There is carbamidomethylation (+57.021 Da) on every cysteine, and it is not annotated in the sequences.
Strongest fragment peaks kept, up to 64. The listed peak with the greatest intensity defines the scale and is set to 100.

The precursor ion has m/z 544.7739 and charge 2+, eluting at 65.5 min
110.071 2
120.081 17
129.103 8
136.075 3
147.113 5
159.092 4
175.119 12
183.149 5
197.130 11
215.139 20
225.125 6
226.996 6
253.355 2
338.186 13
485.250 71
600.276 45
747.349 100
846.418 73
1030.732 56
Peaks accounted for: 175.119 [y1+ +R]; 338.186 [y2+ +Y]; 485.250 [y3+ +F]; 600.276 [y4+ +D]; 747.349 [y5+ +F]; 846.418 [y6+ +V]; 225.125 [b2-H2O+]; 215.139 [a2+]; 120.081 [imm F]; 136.075 [imm Y]
Candidate: ELVFDFYR (99%)
PTMs: none
Chemical formula: C53H73N11O14
Calculated mass: 1087.5338 Da
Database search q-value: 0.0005
Source protein: NADPH:adrenodoxin oxidoreductase, mitochondrial (CHLRE_13g562550v5, A0A2K3CZ17)
Location: 324-331
Species: Chlamydomonas reinhardtii

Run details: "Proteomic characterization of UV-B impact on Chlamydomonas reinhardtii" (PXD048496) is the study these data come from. The sample was sourced from Chlamydomonas reinhardtii. Digestion: trypsin. The spectra were recorded on Q Exactive HF.